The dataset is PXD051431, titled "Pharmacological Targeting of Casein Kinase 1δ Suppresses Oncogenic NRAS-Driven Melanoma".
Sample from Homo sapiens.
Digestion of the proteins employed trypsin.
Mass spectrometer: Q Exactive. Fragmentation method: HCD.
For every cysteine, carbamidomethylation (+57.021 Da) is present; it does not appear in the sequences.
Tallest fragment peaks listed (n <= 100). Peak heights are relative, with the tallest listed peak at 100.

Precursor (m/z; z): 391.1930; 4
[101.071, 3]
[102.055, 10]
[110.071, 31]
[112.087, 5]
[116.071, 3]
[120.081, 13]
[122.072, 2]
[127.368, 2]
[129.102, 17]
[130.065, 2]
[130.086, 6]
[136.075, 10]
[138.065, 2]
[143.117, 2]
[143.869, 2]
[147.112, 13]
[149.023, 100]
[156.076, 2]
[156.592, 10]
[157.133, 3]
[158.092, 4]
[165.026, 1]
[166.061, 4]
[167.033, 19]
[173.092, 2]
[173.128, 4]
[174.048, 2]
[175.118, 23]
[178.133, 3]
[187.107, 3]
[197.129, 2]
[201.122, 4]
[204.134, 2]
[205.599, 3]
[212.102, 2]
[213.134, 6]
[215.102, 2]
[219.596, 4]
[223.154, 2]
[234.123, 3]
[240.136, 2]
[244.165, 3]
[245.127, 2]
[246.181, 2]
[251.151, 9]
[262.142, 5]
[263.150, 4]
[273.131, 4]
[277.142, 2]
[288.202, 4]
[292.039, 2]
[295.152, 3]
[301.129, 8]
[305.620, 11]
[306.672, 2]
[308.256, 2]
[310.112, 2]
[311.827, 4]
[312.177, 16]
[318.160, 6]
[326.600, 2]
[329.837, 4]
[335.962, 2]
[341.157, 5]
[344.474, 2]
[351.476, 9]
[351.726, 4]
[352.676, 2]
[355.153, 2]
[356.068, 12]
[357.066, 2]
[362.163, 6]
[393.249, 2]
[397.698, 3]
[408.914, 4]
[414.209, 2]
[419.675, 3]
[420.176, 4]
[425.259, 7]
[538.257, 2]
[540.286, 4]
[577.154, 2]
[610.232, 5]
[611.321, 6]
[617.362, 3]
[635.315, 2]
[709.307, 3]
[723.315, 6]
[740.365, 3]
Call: LHYHGDVEADLHR
Match confidence: 0.99
Error: -0.3 ppm
Explained intensity: 31%
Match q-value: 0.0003
Protein's organism: Homo sapiens
Neutral mass: 1560.743 Da
Order not fixed by the main ion series: L1-H2, H4-D6
Annotated peaks: 110.071 (immonium H) | 175.118 (y1) | 312.177 (y2) | 136.075 (immonium Y) | 102.055 (immonium E) | 156.592 (y2^2) | 251.151 (b2) | 425.259 (y3) | 611.321 (y5) | 362.163 (b6^2) | 213.134 (y3^2) | 723.315 (b6) | 112.087 (immonium R-NH3) | 158.092 (y1-NH3) | 540.286 (y4) | 740.365 (y6) | 295.152 (y2-NH3) | 223.154 (a2) | 310.112 (int. HGD) | 414.209 (b3)